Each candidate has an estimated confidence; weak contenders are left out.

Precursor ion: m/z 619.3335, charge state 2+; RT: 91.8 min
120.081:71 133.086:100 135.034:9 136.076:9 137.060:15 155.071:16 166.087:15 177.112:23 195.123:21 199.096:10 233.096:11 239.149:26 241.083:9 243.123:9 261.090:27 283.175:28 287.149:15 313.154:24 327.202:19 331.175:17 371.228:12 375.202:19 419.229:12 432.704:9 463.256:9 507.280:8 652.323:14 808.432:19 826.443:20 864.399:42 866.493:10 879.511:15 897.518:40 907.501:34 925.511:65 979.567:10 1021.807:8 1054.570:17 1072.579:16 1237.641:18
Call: EEIIRGQVFF (0.99)
Monoisotopic mass: 1236.6503 Da; Share of listed intensity explained: 44%; Cleavages seen: 5 of 9; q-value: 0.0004; Taxon: Homo sapiens
Matched peaks:
ion	m/z
imm. F	120.081
b8	925.511
a8	897.518
b8-H2O	907.501
y2	313.154
b7	826.443
b7-H2O	808.432
internal QVF	375.202
b9-H2O	1054.570
b9	1072.579
y1	166.087
y7	866.493
y8	979.567
b2-H2O	241.083
b8++	463.256

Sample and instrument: The sample was prepared from Homo sapiens. Conditions of this sample: material: primary tumor tissue (rectum); clinical group: rectum adenocarcinoma; extract: HLA class I peptides (W6/32 immunoprecipitation). Which protease was used? None; the peptides were measured undigested. Acquisition was done on Orbitrap Ascend.